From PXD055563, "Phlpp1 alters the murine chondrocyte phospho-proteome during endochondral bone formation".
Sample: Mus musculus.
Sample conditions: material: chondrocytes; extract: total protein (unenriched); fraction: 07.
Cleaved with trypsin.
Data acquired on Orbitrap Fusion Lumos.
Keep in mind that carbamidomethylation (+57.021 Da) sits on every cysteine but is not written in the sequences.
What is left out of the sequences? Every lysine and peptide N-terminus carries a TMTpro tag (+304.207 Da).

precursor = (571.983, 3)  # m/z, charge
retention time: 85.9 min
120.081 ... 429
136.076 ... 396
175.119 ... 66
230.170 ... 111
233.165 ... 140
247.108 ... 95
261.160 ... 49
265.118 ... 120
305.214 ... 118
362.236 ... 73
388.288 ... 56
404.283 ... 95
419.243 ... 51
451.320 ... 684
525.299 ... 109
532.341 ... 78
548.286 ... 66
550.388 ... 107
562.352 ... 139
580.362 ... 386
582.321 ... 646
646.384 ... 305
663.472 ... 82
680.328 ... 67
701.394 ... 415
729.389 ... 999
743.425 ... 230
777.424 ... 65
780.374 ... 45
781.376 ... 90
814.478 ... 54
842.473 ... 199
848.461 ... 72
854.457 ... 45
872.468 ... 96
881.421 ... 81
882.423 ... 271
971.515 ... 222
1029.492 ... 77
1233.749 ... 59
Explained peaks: y1 = 451.320; y2 = 580.362; y3 = 743.425; y4 = 872.468; b1 = 362.236; b2 = 525.299; b3 = 582.321; b4 = 729.389; b5 = 842.473; b6 = 971.515; y2-H2O = 562.352; y4-H2O = 854.457; a4 = 701.394; a5 = 814.478; FI-CO internal = 233.165; FI internal = 261.160; imm. F = 120.081; imm. Y = 136.076; whole tag = 305.214
Candidate peptides:
1. GYGFIEYEK: firm
Mods: only the fixed ones
Formula: C69[13C]14H122N12[15N]4O22
Calculated mass: 1712.9271 Da
Backbone bonds with an ion: 8 of 8
Protein match: Poly(U)-binding-splicing factor PUF60 (Puf60, Q3UEB3)
Precursor neutral mass: 1712.927 Da
Residues the ladder does not order: none